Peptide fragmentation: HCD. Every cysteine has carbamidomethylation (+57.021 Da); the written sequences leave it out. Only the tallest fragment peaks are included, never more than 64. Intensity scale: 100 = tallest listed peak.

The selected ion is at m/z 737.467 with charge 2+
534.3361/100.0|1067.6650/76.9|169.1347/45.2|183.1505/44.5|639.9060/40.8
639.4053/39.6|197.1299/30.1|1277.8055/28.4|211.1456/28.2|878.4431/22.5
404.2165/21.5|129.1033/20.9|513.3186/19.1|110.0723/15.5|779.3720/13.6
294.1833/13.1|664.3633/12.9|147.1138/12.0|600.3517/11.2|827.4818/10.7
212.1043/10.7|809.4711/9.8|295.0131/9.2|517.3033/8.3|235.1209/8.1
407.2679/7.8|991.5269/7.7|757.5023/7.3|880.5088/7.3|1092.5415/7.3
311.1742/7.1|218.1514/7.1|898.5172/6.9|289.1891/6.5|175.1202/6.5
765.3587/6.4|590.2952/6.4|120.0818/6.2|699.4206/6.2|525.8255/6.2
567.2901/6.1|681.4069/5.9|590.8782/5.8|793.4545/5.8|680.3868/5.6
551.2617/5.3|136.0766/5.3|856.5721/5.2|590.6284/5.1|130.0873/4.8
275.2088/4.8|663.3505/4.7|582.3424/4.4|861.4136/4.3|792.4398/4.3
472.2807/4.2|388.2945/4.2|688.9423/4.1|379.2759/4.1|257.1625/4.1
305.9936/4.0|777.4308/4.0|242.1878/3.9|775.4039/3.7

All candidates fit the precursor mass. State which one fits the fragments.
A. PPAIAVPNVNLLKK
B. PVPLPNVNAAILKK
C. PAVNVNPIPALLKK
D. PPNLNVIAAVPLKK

B; PVPLPNVNAAILKK. The matched b and y ions number 4 for A, 14 for B, 4 for C and 4 for D.

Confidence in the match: 99%
Ion assignments: 129.10 -> y1-18, 130.09 -> y1-17, 147.11 -> y1, 169.13 -> a2, 183.15 -> internal-PL-28, 197.13 -> b2, 211.15 -> internal-PL, 212.10 -> internal-PN, 242.19 -> internal-LK, 275.21 -> y2, 294.18 -> b3, 311.17 -> internal-PNV, 379.28 -> a4, 388.29 -> y3, 407.27 -> b4, 525.83 -> y10-17^2+, 534.34 -> y10^2+, 567.29 -> internal-PNVNAA, 590.88 -> y11^2+, 600.35 -> b6-18, 639.41 -> y12^2+, 639.91 -> y12^2+ M+1, 688.94 -> y13^2+, 699.42 -> b7-18, 757.50 -> y7, 856.57 -> y8, 1067.67 -> y10, 1277.81 -> y12